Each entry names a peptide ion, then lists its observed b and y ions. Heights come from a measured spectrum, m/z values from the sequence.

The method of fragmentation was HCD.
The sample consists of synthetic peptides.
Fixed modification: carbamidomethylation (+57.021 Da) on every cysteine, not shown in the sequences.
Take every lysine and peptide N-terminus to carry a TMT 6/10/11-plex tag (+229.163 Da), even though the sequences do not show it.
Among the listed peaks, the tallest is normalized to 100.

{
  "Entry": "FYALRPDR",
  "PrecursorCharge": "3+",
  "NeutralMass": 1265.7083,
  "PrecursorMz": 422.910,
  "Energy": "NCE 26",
  "Mz": [546.806, 175.119, 387.199, 611.339, 440.766, 540.302, 377.239, 445.746, 194.103, 724.423, 364.214, 489.292, 272.154, 290.146],
  "int": [100, 55, 47, 44, 29, 27, 11, 7, 6, 6, 3, 2, 1, 1],
  "ann": ["b7++", "y1", "y3", "b3", "b5++", "b2", "b1", "y7++", "y3++", "b4", "y6++", "b6++", "y4++", "y2"]
}

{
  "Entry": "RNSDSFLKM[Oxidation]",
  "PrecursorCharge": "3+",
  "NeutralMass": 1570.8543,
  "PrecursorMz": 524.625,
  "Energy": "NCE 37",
  "Mz": [351.690, 525.282, 468.740, 395.206, 523.311, 702.373, 936.474, 1049.558, 166.053, 636.395, 789.405, 250.661, 703.911, 870.496, 193.639, 294.177],
  "int": [100, 24, 20, 15, 15, 13, 13, 9, 7, 7, 7, 4, 4, 4, 2, 2],
  "ann": ["b4++", "b7++", "b6++", "b5++", "y2", "b4", "b6", "b7", "y1", "y3", "b5", "b2++", "b8++", "y5", "b1++", "b3++"]
}

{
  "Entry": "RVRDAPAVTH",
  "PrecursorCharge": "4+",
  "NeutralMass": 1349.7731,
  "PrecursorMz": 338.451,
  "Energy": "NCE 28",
  "Mz": [252.827, 156.077, 498.301, 547.835, 308.857, 257.124, 332.536, 276.506, 378.738, 356.193, 427.230, 524.283, 399.242, 462.782, 595.320, 262.645, 414.256, 214.485, 386.271],
  "int": [100, 88, 72, 23, 20, 19, 14, 12, 9, 8, 8, 6, 5, 5, 5, 4, 4, 3, 2],
  "ann": ["b4+++", "y1", "b7++", "b8++", "b6+++", "y2", "b7+++", "b5+++", "b4++", "y3", "y4", "y5", "b9+++", "b6++", "y6", "y5++", "b5++", "b3+++", "b1"]
}

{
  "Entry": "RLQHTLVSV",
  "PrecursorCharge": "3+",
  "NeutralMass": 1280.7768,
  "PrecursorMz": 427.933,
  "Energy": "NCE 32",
  "Mz": [489.806, 433.264, 205.118, 539.340, 118.086, 382.740, 582.856, 627.414, 314.211, 764.473],
  "int": [100, 66, 35, 32, 18, 14, 8, 2, 1, 1],
  "ann": ["b6++", "b5++", "y2", "b7++", "y1", "b4++", "b8++", "b3", "b3++", "b4"]
}

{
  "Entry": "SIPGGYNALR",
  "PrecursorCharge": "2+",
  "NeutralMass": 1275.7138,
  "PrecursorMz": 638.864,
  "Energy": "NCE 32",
  "Mz": [847.442, 430.286, 317.202, 175.119, 641.382, 989.525, 804.445, 359.240, 960.526, 1102.609, 918.488, 750.389, 584.361, 288.203, 693.368, 424.225, 473.283],
  "int": [100, 63, 48, 35, 22, 16, 14, 13, 13, 12, 11, 6, 5, 3, 3, 2, 1],
  "ann": ["y8", "b2", "b1", "y1", "b5", "b8", "b6", "y3", "y9", "b9", "b7", "y7", "b4", "y2", "y6", "y8++", "y4"]
}

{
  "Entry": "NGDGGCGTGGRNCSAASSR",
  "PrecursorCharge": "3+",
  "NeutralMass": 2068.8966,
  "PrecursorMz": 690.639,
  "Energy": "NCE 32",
  "Mz": [777.828, 863.853, 175.119, 852.363, 948.404, 516.262, 578.289, 738.320, 420.220, 349.183, 491.257, 861.368, 825.849, 630.304, 640.792, 835.342, 533.246, 573.283],
  "int": [100, 79, 29, 17, 15, 14, 12, 11, 9, 7, 7, 7, 6, 5, 5, 5, 4, 4],
  "ann": ["y16++", "y18++", "y1", "y8", "b8", "b3", "y6", "y7", "y4", "y3", "y5", "b16++", "b15++", "b5", "y13++", "y17++", "y10++", "b4"]
}

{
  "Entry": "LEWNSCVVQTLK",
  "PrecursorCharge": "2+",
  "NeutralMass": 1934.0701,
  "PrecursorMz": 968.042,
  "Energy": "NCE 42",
  "Mz": [472.297, 376.276, 343.254, 1019.482, 590.407, 772.419, 489.360, 718.466, 658.376, 1118.550, 859.451, 817.534, 1217.619, 1163.666, 1345.677, 916.603, 1076.634, 1277.708],
  "int": [100, 65, 61, 37, 33, 31, 30, 27, 26, 21, 18, 16, 13, 6, 6, 4, 4, 3],
  "ann": ["b2", "y1", "b1", "b6", "y3", "b4", "y2", "y4", "b3", "b7", "b5", "y5", "b8", "y8", "b9", "y6", "y7", "y9"]
}

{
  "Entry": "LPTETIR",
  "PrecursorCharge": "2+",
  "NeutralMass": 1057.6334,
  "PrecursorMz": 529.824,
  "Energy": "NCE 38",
  "Mz": [716.394, 343.254, 175.119, 670.397, 771.445, 389.251, 884.529, 541.355, 288.203, 518.293, 619.341, 358.701, 440.307, 310.174],
  "int": [100, 78, 56, 35, 33, 25, 10, 8, 6, 3, 3, 2, 2, 1],
  "ann": ["y6", "b1", "y1", "b4", "b5", "y3", "b6", "b3", "y2", "y4", "y5", "y6++", "b2", "y5++"]
}

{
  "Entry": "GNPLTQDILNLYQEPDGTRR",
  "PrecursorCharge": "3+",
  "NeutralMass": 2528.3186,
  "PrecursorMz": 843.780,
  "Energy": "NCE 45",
  "Mz": [401.235, 955.505, 175.119, 611.371, 712.419, 245.148, 498.287, 287.192, 489.289, 1068.589, 351.188, 840.478, 331.220, 701.369, 1181.673, 1295.716],
  "int": [100, 51, 46, 45, 21, 19, 18, 16, 9, 6, 5, 5, 2, 2, 1, 1],
  "ann": ["b2", "b7", "y1", "b4", "b5", "y4++", "b3", "b1", "y4", "b8", "y6++", "b6", "y2", "y6", "b9", "b10"]
}

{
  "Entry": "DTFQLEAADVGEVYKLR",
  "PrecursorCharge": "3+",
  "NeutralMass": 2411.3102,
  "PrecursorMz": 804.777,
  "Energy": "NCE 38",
  "Mz": [596.866, 721.372, 593.313, 834.456, 175.119, 345.197, 963.498, 1093.657, 1220.600, 454.300, 446.245, 725.417, 1034.536, 808.524, 547.332, 1192.725, 654.380, 789.938, 907.593, 1036.635, 846.480, 1307.752, 689.898, 1378.789, 288.203, 1105.573, 1119.607, 1449.826, 404.766, 645.461, 910.509, 984.044, 1578.869, 323.234, 518.821, 1319.668],
  "int": [100, 65, 27, 27, 26, 25, 24, 24, 23, 21, 19, 17, 14, 12, 11, 10, 8, 8, 8, 8, 7, 7, 6, 6, 5, 5, 5, 5, 4, 4, 4, 3, 3, 2, 2, 1],
  "ann": ["y8++", "b4", "b3", "b5", "y1", "b1", "b6", "y7", "b9", "y5++", "b2", "y11++", "b7", "y4", "y7++", "y8", "y9++", "y12++", "y5", "y6", "y13++", "y9", "y10++", "y10", "y2", "b8", "b16++", "y11", "y4++", "y3", "y14++", "y15++", "y12", "y3++", "y6++", "b10"]
}